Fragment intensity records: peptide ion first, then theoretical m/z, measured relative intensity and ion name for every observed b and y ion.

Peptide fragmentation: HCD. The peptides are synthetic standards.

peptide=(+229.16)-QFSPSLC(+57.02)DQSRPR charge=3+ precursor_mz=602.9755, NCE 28
322.185=100% <y5++>
592.329=27% <b3>
768.377=22% <b11++>
272.172=21% <y2>
725.349=19% <y12++>
776.414=17% <b5>
1164.556=16% <b8>
175.119=13% <y1>
358.229=12% <b1>
889.498=11% <b6>
379.699=9% <y6++>
505.297=8% <b2>
816.904=8% <b12++>
608.299=7% <y10++>
651.815=6% <y11++>
459.714=4% <y7++>
643.363=4% <y5>
258.156=3% <y4++>
515.305=3% <y4>
516.256=3% <y8++>
120.081=2% <imm F>

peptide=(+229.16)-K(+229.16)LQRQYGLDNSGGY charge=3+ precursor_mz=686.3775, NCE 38
182.081=100% <y1>
239.103=47% <y2>
780.967=31% <b9++>
837.988=15% <b10++>
666.911=10% <b7++>
492.840=7% <b4++>
294.218=5% <b1++>
296.124=5% <y3>
723.453=5% <b8++>
910.015=5% <b12++>
938.526=5% <b13++>
587.428=4% <b1>
638.401=4% <b6++>
881.504=4% <b11++>
350.760=3% <b2++>
414.789=3% <b3++>
556.869=3% <b5++>
383.156=2% <y4>

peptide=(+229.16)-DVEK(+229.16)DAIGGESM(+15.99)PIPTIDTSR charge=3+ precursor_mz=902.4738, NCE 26
902.494=100% <y8>
523.300=15% <b5++>
789.410=12% <y7>
853.937=10% <b12++>
363.199=9% <y3>
615.361=9% <b7++>
959.006=7% <b14++>
999.547=7% <y9>
736.904=5% <b10++>
780.419=4% <b11++>
558.819=3% <b6++>
175.119=2% <y1>
345.197=2% <b1>
478.226=2% <y4>
643.871=2% <b8++>
672.382=2% <b9++>

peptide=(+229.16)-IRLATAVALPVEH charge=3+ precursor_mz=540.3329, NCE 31
569.879=100% <b9++>
156.077=73% <y1>
513.337=54% <b8++>
732.461=34% <b12++>
667.940=26% <b11++>
285.119=16% <y2>
618.406=15% <b10++>
1138.751=15% <b9>
481.241=12% <y4>
477.819=11% <b7++>
1025.667=8% <b8>
428.284=3% <b6++>
954.630=3% <b7>
250.181=2% <b2++>
594.325=2% <y5>
665.362=2% <y6>
384.188=1% <y3>
392.766=1% <b5++>
855.561=1% <b6>

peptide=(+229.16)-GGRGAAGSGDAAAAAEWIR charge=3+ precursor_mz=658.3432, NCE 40
508.260=100% <b10++>
175.119=65% <y1>
614.815=35% <b13++>
579.297=34% <b12++>
816.436=32% <y7>
958.510=30% <y9>
650.334=29% <b14++>
543.778=27% <b11++>
745.399=27% <y6>
474.282=25% <y3>
887.473=19% <y8>
674.362=17% <y5>
685.852=16% <b15++>
750.374=16% <b16++>
603.325=10% <y4>
1015.512=10% <b10>
288.203=8% <y2>
250.661=7% <b3++>
1130.559=7% <y11>
843.919=5% <y18++>
899.955=5% <b18++>
450.746=4% <b9++>
1073.537=4% <y10>
1274.612=4% <y13>
1345.650=4% <y14>
287.192=3% <b1>
344.213=3% <b2>
378.719=3% <b7++>
1086.549=3% <b11>
1157.586=3% <b12>
279.172=2% <b4++>
314.690=2% <b5++>
350.209=2% <b6++>
422.235=2% <b8++>
699.410=2% <b6>
756.431=2% <b7>
843.413=2% <b17++>
1217.591=2% <y12>
1228.623=2% <b13>
1473.708=2% <y16>
1499.740=2% <b16>
628.373=1% <b5>

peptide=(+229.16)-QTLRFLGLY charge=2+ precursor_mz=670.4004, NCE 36
523.321=100% <b7++>
364.734=98% <b4++>
182.081=80% <y1>
358.229=74% <b1>
579.863=69% <b8++>
459.276=53% <b2>
982.572=44% <y8>
572.361=37% <b3>
494.811=32% <b6++>
295.165=31% <y2>
438.269=27% <b5++>
1045.636=18% <b7>
881.524=15% <y7>
768.440=11% <y6>
728.462=9% <b4>
352.187=6% <y3>
441.266=6% <y7++>
988.614=5% <b6>
1158.720=4% <b8>
465.271=3% <y4>
612.339=3% <y5>
875.530=2% <b5>